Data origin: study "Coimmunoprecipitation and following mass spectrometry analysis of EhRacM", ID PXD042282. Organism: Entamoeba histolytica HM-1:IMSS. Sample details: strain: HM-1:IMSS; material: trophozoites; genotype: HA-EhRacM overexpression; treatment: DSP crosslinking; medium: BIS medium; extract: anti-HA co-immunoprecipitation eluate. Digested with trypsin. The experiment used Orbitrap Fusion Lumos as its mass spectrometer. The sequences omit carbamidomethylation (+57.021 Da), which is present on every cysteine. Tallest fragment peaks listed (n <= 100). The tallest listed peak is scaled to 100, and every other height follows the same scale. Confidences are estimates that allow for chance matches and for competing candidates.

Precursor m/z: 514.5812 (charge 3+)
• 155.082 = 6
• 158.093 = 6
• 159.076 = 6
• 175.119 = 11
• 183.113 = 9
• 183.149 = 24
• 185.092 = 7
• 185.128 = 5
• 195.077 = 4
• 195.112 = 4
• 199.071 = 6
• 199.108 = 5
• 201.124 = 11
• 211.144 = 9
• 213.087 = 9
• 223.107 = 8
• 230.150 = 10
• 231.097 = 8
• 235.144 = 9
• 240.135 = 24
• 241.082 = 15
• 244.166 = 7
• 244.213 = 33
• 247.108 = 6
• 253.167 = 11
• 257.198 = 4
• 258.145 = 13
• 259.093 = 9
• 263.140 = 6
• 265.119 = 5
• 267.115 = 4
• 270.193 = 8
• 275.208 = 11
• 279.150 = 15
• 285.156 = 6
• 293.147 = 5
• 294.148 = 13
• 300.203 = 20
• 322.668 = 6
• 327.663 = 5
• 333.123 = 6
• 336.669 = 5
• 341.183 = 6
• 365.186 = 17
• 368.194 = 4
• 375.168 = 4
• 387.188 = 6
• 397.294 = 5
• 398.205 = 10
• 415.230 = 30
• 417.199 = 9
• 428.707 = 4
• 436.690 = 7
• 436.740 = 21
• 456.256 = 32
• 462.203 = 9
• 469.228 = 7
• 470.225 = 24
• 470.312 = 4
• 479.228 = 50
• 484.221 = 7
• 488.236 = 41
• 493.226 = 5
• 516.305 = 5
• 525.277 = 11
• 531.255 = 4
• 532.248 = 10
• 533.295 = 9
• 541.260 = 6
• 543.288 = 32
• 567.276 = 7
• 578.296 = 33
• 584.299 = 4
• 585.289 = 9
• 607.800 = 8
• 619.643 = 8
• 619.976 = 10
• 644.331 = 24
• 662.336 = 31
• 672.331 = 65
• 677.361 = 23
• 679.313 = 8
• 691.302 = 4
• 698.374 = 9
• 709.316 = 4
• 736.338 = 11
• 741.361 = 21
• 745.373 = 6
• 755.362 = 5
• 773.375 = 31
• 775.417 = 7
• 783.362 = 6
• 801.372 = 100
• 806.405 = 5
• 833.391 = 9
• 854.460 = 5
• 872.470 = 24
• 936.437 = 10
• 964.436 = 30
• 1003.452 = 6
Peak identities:
230.150 y2-CH4SO
253.167 b2-NH3
263.140 b5-H2O²⁺
270.193 b2
285.156 internal VNA
294.148 y2
327.663 b6-H2O²⁺
333.123 internal NAM[Oxidation]
336.669 b6²⁺
365.186 y3
415.230 y4-CH4SO
456.256 b4
462.203 y4-NH3
479.228 y4
525.277 b5-H2O
543.288 b5
578.296 y5
644.331 a6
672.331 b6
677.361 y6-CH4SO
741.361 y6
773.375 a7
783.362 b7-H2O
801.372 b7
806.405 y7-CH4SO
936.437 a8
964.436 b8
Matches:
1. IRADSEEYVNAM[Oxidation]K (0.99)
Modified residues: oxidation on M12
Share of listed intensity explained: 46%
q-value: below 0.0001
From protein: nucleoside-diphosphate kinase (EHI_104360, C4LZ47)
Location: 179-191